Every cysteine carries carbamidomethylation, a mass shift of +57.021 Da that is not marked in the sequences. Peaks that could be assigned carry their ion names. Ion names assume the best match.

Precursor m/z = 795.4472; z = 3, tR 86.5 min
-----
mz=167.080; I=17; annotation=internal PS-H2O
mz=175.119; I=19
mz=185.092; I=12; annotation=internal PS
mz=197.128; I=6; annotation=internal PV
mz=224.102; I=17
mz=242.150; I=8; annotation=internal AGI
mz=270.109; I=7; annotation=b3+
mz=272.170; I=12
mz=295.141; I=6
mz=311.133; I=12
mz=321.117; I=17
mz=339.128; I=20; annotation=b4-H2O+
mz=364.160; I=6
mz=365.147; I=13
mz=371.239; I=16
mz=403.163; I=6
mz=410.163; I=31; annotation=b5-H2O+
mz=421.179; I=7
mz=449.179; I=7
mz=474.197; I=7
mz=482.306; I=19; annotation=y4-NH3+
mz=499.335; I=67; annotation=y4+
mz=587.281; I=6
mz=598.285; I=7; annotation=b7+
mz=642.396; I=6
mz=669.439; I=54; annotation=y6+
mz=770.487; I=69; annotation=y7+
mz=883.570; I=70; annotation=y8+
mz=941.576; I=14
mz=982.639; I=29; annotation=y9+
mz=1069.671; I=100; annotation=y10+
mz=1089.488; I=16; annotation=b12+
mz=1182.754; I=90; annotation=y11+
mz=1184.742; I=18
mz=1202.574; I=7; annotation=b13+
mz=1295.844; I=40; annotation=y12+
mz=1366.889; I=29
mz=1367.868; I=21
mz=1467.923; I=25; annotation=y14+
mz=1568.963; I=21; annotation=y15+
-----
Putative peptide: DGPSAGIAM(+15.99)TTAIISVLTGIPVRK 99%
PTMs: oxidation on M9; Molecular formula: C104H182N28O33S; Theoretical neutral mass: 2383.3145 Da; Precursor mass error: +2.2 ppm; Neutral mass: 2383.320 Da; Order not shown by the fragments: D1-P3, S4-I7, A8-M9, T11-A12, G19-I20, P21-K24

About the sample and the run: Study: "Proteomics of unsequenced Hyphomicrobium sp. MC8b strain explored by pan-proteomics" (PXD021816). Material from Hyphomicrobium sp. MC8b was analysed. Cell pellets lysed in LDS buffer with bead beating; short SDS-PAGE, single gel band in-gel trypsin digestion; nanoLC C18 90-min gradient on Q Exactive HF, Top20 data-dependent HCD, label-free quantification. Sample conditions: strain: MC8b; material: cells; medium: mineral minimal medium; time: exponential phase; genome: PRJEB40967. The digesting enzyme was trypsin. Measurements were performed with Q Exactive HF as the instrument.